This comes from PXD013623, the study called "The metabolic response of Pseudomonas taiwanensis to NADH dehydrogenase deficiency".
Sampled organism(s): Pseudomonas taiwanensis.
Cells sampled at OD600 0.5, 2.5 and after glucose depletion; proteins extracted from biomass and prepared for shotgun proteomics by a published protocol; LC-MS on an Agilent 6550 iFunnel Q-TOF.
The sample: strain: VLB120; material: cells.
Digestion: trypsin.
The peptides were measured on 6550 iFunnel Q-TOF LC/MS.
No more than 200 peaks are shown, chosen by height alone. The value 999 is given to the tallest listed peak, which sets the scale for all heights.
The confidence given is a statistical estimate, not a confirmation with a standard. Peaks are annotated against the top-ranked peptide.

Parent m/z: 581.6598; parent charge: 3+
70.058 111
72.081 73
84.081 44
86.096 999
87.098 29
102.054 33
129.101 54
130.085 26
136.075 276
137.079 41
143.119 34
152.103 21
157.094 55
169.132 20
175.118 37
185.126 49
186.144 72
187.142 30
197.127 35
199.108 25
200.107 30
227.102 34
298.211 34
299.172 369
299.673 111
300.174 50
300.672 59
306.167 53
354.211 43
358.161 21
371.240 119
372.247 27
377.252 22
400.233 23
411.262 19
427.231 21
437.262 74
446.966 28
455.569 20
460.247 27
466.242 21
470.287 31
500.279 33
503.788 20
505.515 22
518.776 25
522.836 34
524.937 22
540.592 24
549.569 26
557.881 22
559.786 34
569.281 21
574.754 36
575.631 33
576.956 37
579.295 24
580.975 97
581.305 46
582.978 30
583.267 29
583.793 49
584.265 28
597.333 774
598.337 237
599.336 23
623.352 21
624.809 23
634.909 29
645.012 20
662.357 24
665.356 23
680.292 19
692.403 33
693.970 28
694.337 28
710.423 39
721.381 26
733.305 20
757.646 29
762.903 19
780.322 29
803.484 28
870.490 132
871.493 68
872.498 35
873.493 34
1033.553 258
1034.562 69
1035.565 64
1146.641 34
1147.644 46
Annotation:
y1	175.118
y3	371.240
y4	500.279
y5	597.333
y5++	299.172
y6	710.423
b4	470.287
b7++	400.233
b8	870.490
b9	1033.553
b10	1146.641
y3-NH3	354.211
y6-H2O	692.403
b8-NH3++	427.231
internal-PV-CO	169.132
internal-PV	197.127
internal-PE-CO	199.108
internal-PE	227.102
imm V	72.081
imm K-NH3	84.081
imm L/I	86.096
imm E	102.054
imm Y	136.075
imm L/I M+1	87.098
imm Y M+1	137.079
y5++ M+1	299.673
y5++ M+2	300.174
y3 M+1	372.247
y5 M+1	598.337
y5 M+2	599.336
b8 M+1	871.493
b8 M+2	872.498
b9 M+1	1034.562
b9 M+2	1035.565
b10 M+1	1147.644
Interpretation: KLVETLDAYIPEPVR (confidence 99%)
Chemical formula: C80H131N19O24; Calculated monoisotopic mass: 1741.9614 Da; Share of listed intensity explained: 69%; Cleavages seen: 8 of 14; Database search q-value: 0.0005; Observed mass: 1741.958 Da; Residues whose order the peaks leave open: K1-E4, T5-D7, P13-V14